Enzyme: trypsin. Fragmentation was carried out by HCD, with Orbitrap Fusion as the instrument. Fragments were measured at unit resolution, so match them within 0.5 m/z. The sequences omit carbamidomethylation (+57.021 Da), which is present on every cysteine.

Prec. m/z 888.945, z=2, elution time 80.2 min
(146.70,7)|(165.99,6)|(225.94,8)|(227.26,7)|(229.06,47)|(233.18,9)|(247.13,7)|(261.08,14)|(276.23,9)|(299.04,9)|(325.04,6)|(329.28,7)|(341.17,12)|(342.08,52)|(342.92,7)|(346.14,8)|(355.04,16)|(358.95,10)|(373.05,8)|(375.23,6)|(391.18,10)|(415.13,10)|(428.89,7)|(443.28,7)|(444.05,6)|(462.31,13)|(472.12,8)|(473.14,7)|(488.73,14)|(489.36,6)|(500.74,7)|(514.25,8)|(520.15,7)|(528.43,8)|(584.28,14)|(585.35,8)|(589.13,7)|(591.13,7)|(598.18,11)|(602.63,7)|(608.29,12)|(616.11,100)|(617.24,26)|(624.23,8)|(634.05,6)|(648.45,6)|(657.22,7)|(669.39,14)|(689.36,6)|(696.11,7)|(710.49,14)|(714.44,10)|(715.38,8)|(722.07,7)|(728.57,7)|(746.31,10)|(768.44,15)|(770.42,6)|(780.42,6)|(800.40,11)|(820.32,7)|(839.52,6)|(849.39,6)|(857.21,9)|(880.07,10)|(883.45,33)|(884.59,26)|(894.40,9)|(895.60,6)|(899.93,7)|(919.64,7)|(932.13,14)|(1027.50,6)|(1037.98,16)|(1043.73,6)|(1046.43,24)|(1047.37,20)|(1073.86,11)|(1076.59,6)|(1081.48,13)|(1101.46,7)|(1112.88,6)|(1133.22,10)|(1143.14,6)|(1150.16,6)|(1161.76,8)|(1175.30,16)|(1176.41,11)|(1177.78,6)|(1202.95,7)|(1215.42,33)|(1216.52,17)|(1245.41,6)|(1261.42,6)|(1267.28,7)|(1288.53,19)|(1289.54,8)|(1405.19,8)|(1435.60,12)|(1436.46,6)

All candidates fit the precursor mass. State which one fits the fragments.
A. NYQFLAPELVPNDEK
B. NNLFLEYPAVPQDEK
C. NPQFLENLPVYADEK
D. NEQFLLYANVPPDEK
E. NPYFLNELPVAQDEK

B
Ion matches (b and y): 7 for A, 16 for B, 6 for C, 6 for D and 6 for E.

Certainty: 0.99
Fragment annotation:
- 229.06: b2
- 325.04: b3-NH3
- 342.08: b3
- 373.05: y3-H2O
- 391.18: y3
- 472.12: b4-NH3
- 584.28: b5-H2O
- 598.18: y5-H2O
- 616.11: y5
- 617.24: y5 isotope
- 880.07: parent-H2O++
- 883.45: y8
- 894.40: b7
- 1046.43: y9
- 1047.37: y9 isotope
- 1288.53: y11
- 1289.54: y11 isotope
- 1435.60: y12
- 1436.46: y12 isotope